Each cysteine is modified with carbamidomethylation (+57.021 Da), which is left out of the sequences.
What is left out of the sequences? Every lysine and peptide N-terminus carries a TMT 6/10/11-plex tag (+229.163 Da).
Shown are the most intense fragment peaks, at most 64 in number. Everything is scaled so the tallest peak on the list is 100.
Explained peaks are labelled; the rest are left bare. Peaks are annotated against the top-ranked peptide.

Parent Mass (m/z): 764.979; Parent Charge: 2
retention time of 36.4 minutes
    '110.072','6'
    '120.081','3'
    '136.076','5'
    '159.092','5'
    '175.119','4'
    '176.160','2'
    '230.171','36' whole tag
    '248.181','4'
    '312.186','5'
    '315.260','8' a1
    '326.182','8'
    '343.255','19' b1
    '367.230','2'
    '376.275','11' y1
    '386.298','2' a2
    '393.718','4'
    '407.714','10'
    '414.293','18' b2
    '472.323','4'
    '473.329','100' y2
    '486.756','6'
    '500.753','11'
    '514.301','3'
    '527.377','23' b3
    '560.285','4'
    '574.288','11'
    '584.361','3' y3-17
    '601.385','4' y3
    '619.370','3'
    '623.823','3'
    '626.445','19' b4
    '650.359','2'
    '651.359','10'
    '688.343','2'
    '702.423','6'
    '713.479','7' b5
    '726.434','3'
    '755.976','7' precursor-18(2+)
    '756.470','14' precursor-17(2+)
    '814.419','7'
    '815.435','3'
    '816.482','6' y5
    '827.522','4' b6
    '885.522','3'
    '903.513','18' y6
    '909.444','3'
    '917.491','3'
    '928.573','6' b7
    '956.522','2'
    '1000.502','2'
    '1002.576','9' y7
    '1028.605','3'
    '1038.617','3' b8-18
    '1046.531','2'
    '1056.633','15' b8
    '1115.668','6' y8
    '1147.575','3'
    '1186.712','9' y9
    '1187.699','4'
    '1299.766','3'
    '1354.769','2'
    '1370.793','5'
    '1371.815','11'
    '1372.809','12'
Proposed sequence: LALVSNTQPK
Match probability: 99%
Runners-up: none
Mods: only the fixed ones | Molecular formula: C63[13C]8H123N15[15N]2O19 | Theoretical neutral mass: 1527.9390 Da | Explained intensity: 64% | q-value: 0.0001 | Protein: SKI3 subunit of superkiller complex (Skic3, D3ZL50) | Location: 1285-1294
Likely also present: HFHYWFVESQNDPK (3+), giving 514.301 [b2]; 651.359 [b3]; 814.419 [b4]; 917.491 [y6]; 1000.502 [b5]; 1046.531 [y7]; 1147.575 [b6]

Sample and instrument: Sample from Rattus norvegicus. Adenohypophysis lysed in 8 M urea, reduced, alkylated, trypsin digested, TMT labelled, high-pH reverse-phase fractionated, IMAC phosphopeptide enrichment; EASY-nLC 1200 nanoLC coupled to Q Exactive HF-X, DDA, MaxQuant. Conditions of this sample: material: adenohypophysis; multiplexed conditions: negative control and GnRH (gonadorelin) treated. Enzymatic digestion was performed using trypsin. Fragmentation | HCD.